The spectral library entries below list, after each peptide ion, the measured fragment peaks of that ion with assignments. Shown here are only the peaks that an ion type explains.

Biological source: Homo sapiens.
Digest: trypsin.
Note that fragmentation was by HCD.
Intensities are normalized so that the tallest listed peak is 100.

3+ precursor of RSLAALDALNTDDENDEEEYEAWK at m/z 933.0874
102.055 16 [immonium E]
129.102 8 [y_1-H2O]
130.086 15 [y_1-NH3]
136.076 10 [immonium Y]
147.113 25 [y_1]
159.092 15 [immonium W]
216.098 19 [NT internal]
217.082 9 [TD internal]
229.119 8 [LD internal]
244.093 13 [EN internal]
245.077 13 [DE internal]
259.092 10 [EE internal]
293.113 7 [EY internal]
300.156 9 [ALD internal]
333.192 35 [y_2]
357.223 7 [b_3]
399.726 7 [b_8^2+]
404.229 32 [y_3]
428.263 14 [b_4]
499.299 29 [b_5]
515.260 7 [y_4-H2O]
533.271 23 [y_4]
584.388 12 [a_6]
612.384 31 [b_6]
696.336 22 [y_5]
727.410 100 [b_7]
798.447 91 [b_8]
825.379 18 [y_6]
883.536 30 [a_9]
911.532 66 [b_9]
954.420 17 [y_7]
1025.575 30 [b_10]
1083.461 11 [y_8]
1198.489 12 [y_9]
1312.530 13 [y_10]
Confidence: 99%

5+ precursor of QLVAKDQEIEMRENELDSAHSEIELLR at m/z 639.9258
102.055 17 [immonium E]
110.071 83 [immonium H]
175.118 19 [y_1]
200.139 15 [AK internal]
214.154 30 [a_2]
224.139 14 [b_2-H2O]
324.190 14 [b_3-NH3]
498.776 29 [y_8^2+]
530.329 16 [y_4]
577.811 21 [b_10^2+]
635.323 14 [y_11^2+]
636.322 66 [prec-H2O^5+]
636.521 100 [prec-NH3^5+]
636.723 85 [prec-NH3^5+ isotope]
636.918 44 [prec-NH3^5+ 2nd isotope]
637.122 22 [prec-NH3^5+ 3rd isotope]
643.413 21 [y_5]
681.336 23 [b_17^3+]
710.347 13 [b_18^3+]
724.349 39 [y_18^3+]
762.044 29 [y_19^3+]
772.455 21 [y_6]
805.059 13 [y_20^3+]
859.487 62 [y_7]
886.086 20 [y_22^3+]
Confidence: 99%

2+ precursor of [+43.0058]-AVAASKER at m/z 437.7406
143.081 2 [AA internal]
143.118 20 [VA-CO internal]
158.093 1 [y_1-NH3]
171.113 10 [VA internal]
175.119 16 [y_1]
186.124 7 [a_2]
214.119 31 [b_2]
216.134 5 [SK internal]
242.150 4 [VAA internal]
260.148 4 [y_4^2+]
285.156 13 [b_3]
286.661 1 [y_5-H2O^2+]
295.666 10 [y_5^2+]
304.162 4 [y_2]
322.179 2 [y_6-H2O^2+]
331.185 22 [y_6^2+]
356.193 1 [b_4]
380.719 6 [y_7^2+]
415.230 2 [y_3-NH3]
416.213 1 [ASKE internal]
429.226 1 [prec-NH3^2+]
432.256 7 [y_3]
502.261 3 [y_4-NH3]
519.288 34 [y_4]
572.318 2 [y_5-H2O]
573.297 3 [y_5-NH3]
590.325 54 [y_5]
643.352 3 [y_6-H2O]
644.336 7 [y_6-NH3]
661.362 100 [y_6]
760.431 13 [y_7]
Confidence: 99%

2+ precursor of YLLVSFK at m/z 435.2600
120.082 14 [immonium F]
129.104 8 [y_1-H2O]
130.088 4 [y_1-NH3]
136.077 100 [immonium Y]
147.115 12 [y_1]
185.167 4 [LV-CO internal]
199.183 2 [LL-CO internal]
207.115 2 [SF-CO internal]
213.163 5 [LV internal]
227.178 2 [LL internal]
235.110 2 [SF internal]
249.163 54 [a_2]
276.172 2 [y_2-H2O]
277.158 16 [b_2]
282.184 4 [LVS-H2O internal]
294.184 11 [y_2]
300.195 5 [LVS internal]
381.217 27 [y_3]
480.287 17 [y_4]
593.373 54 [y_5]
706.458 18 [y_6]
Confidence: 90%